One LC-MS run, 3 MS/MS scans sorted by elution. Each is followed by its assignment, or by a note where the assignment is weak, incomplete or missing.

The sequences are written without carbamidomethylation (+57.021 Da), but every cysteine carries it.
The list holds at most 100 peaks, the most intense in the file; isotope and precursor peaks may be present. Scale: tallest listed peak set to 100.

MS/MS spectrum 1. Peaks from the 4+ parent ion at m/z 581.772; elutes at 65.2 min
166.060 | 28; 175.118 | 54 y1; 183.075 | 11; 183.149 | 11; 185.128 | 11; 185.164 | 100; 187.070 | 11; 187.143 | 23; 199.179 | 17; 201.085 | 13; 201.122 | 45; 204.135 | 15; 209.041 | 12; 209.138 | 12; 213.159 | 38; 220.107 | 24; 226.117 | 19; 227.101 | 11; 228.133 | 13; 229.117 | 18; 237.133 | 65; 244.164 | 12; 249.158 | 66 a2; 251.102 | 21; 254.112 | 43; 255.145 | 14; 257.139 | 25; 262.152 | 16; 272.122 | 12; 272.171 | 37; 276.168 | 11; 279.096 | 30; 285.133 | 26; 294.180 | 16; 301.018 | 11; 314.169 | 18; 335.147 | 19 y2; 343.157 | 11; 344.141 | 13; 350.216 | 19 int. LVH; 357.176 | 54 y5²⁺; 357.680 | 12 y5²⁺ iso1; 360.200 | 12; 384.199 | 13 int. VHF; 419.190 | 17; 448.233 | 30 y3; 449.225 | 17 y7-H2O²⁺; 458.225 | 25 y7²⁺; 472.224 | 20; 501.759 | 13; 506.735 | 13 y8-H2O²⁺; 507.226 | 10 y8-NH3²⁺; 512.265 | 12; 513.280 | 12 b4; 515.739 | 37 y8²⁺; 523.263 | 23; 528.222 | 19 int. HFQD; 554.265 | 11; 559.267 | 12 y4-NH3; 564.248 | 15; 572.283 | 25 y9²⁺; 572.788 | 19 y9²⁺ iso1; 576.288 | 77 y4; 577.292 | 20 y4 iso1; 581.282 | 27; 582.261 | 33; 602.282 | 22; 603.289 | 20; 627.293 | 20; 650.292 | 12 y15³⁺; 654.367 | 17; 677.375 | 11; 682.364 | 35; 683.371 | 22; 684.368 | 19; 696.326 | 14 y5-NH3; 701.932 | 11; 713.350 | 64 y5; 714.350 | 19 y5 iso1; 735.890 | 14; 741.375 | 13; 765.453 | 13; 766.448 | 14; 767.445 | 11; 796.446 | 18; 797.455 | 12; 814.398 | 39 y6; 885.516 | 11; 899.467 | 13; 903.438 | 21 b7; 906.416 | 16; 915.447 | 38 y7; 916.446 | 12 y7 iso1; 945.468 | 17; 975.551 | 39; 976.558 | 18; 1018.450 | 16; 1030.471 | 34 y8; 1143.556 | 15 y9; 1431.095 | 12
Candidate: YLVHFQDYDLDTTHQICR
Estimated confidence: 0.99
Not ruled out: none

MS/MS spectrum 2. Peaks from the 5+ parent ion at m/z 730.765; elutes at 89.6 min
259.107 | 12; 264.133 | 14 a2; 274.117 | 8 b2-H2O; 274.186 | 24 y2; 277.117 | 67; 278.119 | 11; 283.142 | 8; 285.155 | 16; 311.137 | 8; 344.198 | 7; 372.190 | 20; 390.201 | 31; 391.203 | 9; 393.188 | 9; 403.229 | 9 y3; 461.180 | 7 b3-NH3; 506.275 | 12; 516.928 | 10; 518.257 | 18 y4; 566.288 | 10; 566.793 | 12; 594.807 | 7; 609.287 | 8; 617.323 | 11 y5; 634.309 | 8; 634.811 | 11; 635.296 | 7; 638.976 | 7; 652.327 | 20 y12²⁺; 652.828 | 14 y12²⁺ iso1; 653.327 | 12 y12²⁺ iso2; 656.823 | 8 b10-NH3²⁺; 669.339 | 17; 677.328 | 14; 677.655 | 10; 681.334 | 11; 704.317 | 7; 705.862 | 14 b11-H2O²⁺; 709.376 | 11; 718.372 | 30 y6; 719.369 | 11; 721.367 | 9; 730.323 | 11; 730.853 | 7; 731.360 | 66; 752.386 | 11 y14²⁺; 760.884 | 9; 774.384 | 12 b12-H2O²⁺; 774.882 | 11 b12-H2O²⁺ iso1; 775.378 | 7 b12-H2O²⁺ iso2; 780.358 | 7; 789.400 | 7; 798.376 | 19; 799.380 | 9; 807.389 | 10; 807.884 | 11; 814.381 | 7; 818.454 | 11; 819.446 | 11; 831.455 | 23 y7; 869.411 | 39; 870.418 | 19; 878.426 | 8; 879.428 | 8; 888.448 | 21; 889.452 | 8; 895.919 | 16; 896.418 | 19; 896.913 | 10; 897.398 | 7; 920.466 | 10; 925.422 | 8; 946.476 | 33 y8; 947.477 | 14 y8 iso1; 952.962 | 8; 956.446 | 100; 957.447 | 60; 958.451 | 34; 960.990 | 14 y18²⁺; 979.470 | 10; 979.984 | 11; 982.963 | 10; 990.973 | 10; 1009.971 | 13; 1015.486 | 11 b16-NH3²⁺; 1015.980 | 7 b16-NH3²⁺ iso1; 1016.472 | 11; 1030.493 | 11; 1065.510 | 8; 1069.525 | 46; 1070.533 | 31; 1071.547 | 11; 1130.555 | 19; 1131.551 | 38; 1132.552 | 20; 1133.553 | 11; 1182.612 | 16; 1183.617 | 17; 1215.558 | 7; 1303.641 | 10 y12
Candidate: QYWELLERPNVHYFGNVSIGN(+0.98)GKDLTVDEVR with an M+1 precursor
Estimated confidence: 0.90
Not ruled out: none

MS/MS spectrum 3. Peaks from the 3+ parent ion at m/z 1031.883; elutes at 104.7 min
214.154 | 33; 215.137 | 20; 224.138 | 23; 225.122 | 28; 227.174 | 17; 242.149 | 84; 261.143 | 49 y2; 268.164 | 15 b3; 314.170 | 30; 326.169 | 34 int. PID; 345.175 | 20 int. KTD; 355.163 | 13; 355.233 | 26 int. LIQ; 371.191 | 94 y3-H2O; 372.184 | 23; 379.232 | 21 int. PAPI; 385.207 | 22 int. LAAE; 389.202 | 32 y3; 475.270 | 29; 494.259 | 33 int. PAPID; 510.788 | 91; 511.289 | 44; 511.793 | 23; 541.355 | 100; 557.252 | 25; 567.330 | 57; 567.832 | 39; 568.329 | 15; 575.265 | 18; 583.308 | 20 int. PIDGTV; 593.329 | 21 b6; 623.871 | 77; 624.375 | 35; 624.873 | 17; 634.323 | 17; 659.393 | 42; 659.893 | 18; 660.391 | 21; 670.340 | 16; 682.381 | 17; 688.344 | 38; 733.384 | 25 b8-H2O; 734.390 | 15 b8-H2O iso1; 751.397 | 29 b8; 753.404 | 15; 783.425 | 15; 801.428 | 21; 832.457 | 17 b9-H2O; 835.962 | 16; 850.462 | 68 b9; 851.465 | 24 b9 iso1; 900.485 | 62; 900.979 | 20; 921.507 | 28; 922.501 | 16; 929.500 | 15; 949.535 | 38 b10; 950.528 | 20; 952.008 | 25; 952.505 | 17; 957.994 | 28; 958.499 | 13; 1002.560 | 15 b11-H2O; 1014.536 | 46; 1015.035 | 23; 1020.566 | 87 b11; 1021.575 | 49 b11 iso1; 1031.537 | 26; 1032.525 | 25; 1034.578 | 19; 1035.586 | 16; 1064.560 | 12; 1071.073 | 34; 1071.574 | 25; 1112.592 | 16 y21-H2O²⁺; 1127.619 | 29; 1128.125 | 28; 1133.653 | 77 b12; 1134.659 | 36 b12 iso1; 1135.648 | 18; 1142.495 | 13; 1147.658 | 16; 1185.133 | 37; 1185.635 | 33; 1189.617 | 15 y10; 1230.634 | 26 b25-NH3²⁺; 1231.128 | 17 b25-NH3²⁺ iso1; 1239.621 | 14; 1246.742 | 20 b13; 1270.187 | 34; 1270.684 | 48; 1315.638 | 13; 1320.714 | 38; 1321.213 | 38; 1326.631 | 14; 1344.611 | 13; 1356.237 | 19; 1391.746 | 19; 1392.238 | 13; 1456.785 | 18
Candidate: VPAPIDGTVVAILAAEGDNVKTDETLIQLE with an M+2 precursor
Estimated confidence: 0.80
Not ruled out: PVAPIDGTVVAILAAEGDNVKTDETLIQLE with an M+2 precursor (0.10)
The order of two neighbouring residues is in doubt.

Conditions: The material is from Nitrospira moscoviensis. Conditions of this sample: run type: fraction series; strain: M-1; genome: NZ_CP011801.1; material: cells; medium: NOB mineral salts medium with nitrite; setting: membrane bioreactor, steady state; extract: soluble protein fraction, high pH reversed-phase fractionated; fraction: high pH fraction 6. Proteolysis: trypsin. Instrument | Q Exactive.